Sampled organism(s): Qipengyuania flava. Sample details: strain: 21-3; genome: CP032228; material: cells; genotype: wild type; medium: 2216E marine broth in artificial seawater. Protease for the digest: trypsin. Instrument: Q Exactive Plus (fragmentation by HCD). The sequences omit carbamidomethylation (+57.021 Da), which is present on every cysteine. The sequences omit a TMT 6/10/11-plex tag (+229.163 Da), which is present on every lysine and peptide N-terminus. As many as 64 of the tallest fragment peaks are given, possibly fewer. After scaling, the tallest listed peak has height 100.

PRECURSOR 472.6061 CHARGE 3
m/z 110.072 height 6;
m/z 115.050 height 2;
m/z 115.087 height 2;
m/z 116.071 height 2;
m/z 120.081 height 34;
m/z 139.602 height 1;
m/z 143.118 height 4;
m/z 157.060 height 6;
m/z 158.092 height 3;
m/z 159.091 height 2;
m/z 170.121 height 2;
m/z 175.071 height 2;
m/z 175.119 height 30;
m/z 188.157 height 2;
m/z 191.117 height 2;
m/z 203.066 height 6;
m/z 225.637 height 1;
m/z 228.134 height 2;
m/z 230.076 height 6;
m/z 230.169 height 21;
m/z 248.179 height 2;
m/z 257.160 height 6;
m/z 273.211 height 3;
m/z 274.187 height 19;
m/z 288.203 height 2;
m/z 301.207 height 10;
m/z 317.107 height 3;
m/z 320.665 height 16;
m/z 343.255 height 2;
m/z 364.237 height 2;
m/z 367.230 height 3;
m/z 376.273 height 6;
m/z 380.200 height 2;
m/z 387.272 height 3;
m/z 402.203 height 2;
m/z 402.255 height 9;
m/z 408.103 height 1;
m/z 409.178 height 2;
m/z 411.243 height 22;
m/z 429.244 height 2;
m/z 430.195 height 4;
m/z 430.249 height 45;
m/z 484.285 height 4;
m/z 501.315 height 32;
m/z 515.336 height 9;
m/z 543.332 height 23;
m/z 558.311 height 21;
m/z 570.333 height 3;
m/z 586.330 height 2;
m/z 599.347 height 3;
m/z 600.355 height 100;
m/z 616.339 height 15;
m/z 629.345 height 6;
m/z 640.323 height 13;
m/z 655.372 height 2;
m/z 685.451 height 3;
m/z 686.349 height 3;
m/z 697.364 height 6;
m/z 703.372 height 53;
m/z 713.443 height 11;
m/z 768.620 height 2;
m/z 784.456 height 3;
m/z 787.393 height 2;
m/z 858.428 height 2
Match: AELGISDNLVR
Confidence: 99%
PTMs: only the fixed ones
Calculated mass: 1414.7983 Da
Precursor mass error: -1.3 ppm
Intensity explained: 72%
Cleavages seen: 10 of 10
Stretches of unproven order: none
Fragment assignments:
mz,ion
175.119,y1
274.187,y2
387.272,y3
501.315,y4
616.339,y5
703.372,y6
558.311,y10^2
301.207,b1
430.249,b2
543.332,b3
600.355,b4
713.443,b5
158.092,y1-17
257.160,y2-17
484.285,y4-17
686.349,y6-17
273.211,a1
402.255,a2
515.336,a3
175.071,internal SD-28
203.066,internal SD
228.134,internal NL
230.076,internal DN
317.107,internal SDN
430.195,internal ISDN
230.169,intact tag